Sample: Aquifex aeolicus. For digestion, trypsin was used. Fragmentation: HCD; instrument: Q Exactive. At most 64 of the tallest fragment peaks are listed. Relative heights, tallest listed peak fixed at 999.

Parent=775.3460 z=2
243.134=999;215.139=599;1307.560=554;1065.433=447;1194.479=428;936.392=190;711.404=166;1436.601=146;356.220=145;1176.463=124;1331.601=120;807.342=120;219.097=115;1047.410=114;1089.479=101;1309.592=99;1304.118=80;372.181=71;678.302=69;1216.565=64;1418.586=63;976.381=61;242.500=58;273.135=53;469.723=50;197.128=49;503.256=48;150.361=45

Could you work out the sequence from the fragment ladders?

Precursor record: m/z 775.3460 | charge 2+ | neutral mass 1548.677 Da.

Stepping through the y ions from the C-terminus, beginning from water plus a proton (19.018):
y2 219.097: +200.079 = tentatively A + E, order unknown
y? 678.302: +459.205 = an unassigned stretch
y? 807.342: +129.040 = E
y? 936.392: +129.050 = E
y? 1065.433: +129.041 = E
y? 1194.479: +129.046 = E
y? 1307.560: +113.081 = L/I
y? 1436.601: +129.041 = E
Last y ion to whole peptide (MH+): 113.08 = L/I

Reading the b ions from the N-terminus, with a proton (1.007) as the start:
b2 243.134: +242.127 = tentatively E + L/I, or K + N, order unknown
b3 356.220: +113.086 = L/I
b? 1216.565: +860.345 = an unassigned stretch
b? 1331.601: +115.036 = D
From the last b ion to the whole peptide (MH+, less water): 200.07 = tentatively A + E, order unknown

b 1216.565 plus y 678.302 differs from the neutral mass plus two protons by 344.18 = an unassigned stretch

That gives LELEEEE[344.18 Da]D[200.079 Da]; these steps do not settle the rest. L = Leu or Ile.

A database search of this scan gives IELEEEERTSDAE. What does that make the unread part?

RTS weighs 344.181, for the gap of 344.18.
AE weighs 200.080, for the gap of 200.079.
Its calculated mass is 1548.679 Da, and the precursor gives 1548.677.

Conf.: confident, 99%
Peak labels: 215.139 [a2] | 219.097 [y2] | 243.134 [b2] | 356.220 [b3] | 678.302 [y6] | 807.342 [y7] | 936.392 [y8] | 1047.410 [y9-H2O] | 1065.433 [y9] | 1176.463 [y10-H2O] | 1194.479 [y10] | 1216.565 [b10] | 1307.560 [y11] | 1331.601 [b11] | 1418.586 [y12-H2O] | 1436.601 [y12]